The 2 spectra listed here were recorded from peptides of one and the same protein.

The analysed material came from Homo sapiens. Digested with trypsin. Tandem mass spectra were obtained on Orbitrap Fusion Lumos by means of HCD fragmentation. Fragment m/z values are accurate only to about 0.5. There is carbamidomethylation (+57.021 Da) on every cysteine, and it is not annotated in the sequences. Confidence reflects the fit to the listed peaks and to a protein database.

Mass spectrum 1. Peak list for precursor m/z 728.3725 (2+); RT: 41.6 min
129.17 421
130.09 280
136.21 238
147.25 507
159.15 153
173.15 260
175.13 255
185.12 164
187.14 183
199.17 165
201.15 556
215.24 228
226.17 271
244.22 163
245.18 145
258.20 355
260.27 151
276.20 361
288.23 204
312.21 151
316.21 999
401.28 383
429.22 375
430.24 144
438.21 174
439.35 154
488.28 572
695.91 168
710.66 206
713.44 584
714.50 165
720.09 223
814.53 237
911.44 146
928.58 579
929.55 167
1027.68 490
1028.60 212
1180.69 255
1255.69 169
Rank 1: AEDIVNTPKPDEK
How sure: 99%
Peak labels: 316.21 (b3); 713.44 (y6); 928.58 (y8); 488.28 (y4); 201.15 (b2); 147.25 (y1); 1027.68 (y9); 129.17 (y1-18); 401.28 (a4); 429.22 (b4); 276.20 (y2); 258.20 (y2-18); 173.15 (a2); 1180.69 (b11); 814.53 (y7); 1028.60 (y9+i); 288.23 (a3); 1255.69 (y11); 929.55 (y8+i); 714.50 (y6+i); 430.24 (b4+i)

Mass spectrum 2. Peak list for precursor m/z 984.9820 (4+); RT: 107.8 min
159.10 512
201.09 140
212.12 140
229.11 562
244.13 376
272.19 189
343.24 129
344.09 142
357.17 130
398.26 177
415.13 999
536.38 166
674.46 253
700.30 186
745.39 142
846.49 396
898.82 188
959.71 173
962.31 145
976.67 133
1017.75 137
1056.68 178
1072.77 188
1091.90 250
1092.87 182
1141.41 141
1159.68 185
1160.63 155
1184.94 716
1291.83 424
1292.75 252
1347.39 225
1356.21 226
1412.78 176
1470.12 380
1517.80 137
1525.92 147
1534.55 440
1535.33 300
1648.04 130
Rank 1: NNWLDGAVEDLQDVWLVHSVEETQSLLTAHDQFK
How sure: 99%
Peak labels: 415.13 (b3); 1184.94 (y20^2); 229.11 (b2); 159.10 (Imm-W); 1534.55 (y26^2); 1291.83 (y22^2); 846.49 (y7); 1470.12 (y25^2); 674.46 (y5); 1091.90 (y19^2); 1072.77 (y9); 700.30 (b6); 1159.68 (y10); 1056.68 (y27^3); 398.26 (b3-17); 959.71 (y8); 1160.63 (y10+i); 745.39 (y6); 201.09 (a2); 212.12 (b2-17 or y3^2); 1517.80 (y13); 976.67 (y17-18^2); 1648.04 (y29^2)

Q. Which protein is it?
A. Alpha-actinin-3 (ACTN3, Q08043).

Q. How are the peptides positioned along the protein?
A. AEDIVNTPKPDEK (238-250), NNWLDGAVEDLQDVWLVHSVEETQSLLTAHDQFK (536-569).

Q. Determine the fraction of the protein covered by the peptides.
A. The sequence coverage is 47 of 901 residues, equal to 5%.